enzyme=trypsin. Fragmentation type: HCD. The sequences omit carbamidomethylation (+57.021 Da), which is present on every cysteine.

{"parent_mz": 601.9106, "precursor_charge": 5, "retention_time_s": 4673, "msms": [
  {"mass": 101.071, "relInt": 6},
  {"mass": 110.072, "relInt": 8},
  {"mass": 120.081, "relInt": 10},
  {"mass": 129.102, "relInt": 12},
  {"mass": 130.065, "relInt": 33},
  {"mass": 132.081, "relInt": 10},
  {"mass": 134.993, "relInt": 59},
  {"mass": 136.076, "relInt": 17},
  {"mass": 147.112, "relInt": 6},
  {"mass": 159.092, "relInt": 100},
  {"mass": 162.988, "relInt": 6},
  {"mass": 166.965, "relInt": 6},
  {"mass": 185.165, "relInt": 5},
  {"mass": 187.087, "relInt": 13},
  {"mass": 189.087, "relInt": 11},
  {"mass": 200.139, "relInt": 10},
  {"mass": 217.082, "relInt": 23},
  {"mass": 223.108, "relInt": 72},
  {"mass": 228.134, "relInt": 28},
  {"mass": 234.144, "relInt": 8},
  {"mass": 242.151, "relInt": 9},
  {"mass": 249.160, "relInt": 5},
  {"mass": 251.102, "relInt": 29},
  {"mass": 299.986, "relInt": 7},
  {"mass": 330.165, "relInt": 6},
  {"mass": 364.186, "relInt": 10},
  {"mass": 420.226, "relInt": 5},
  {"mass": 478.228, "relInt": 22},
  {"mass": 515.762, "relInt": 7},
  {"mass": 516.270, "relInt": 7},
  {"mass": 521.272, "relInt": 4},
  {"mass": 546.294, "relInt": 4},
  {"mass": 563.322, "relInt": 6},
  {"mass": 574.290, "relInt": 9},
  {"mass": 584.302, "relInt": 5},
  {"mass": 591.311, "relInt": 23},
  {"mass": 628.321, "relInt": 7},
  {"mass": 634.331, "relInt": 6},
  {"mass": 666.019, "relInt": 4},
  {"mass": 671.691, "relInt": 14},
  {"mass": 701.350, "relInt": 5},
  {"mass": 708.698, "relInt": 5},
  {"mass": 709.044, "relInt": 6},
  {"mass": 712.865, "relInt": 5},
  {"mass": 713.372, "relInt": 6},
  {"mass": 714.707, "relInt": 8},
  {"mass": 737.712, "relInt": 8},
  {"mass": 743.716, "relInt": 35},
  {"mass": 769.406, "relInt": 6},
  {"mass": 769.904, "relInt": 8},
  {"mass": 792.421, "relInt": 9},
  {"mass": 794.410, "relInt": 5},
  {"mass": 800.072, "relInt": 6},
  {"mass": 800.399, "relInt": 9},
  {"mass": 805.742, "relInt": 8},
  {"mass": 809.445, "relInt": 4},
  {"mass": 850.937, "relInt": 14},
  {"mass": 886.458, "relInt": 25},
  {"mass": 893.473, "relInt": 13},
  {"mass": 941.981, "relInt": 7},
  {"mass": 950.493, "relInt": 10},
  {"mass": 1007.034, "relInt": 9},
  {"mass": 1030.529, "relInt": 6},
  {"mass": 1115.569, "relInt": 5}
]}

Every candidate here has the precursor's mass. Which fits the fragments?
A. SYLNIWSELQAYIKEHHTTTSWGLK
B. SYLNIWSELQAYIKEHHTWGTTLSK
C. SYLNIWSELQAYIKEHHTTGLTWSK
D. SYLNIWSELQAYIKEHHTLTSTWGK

SYLNIWSELQAYIKEHHTTGLTWSK, candidate C. Count of matched b and y ions: 20 for A, 21 for B, 23 for C and 20 for D.

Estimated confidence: near certain
Explained peaks:
159.092: immonium W
223.108: a2
743.716: y19(3+)
251.102: b2
228.134: int. LN
886.458: y15(2+)
217.082: int. SE
591.311: b5
478.228: b4
136.076: immonium Y
671.691: y17(3+)
850.937: y14(2+)
893.473: y8
129.102: y1-H2O
189.087: int. SE-CO
364.186: b3
950.493: y16(2+)
200.139: int. LN-CO
574.290: b5-NH3
792.421: y7
1007.034: y17(2+)
242.151: int. LQ
234.144: y2
769.904: y13(2+) isotope
714.707: y18(3+)
805.742: y20(3+)
110.072: immonium H
941.981: y16-NH3(2+)
515.762: y9(2+)
713.372: y12(2+) isotope
330.165: int. SEL
101.071: immonium Q
147.112: y1
563.322: a5
769.406: y13(2+)
1030.529: y9
584.302: y10(2+)
420.226: y3
712.865: y12(2+)
521.272: y4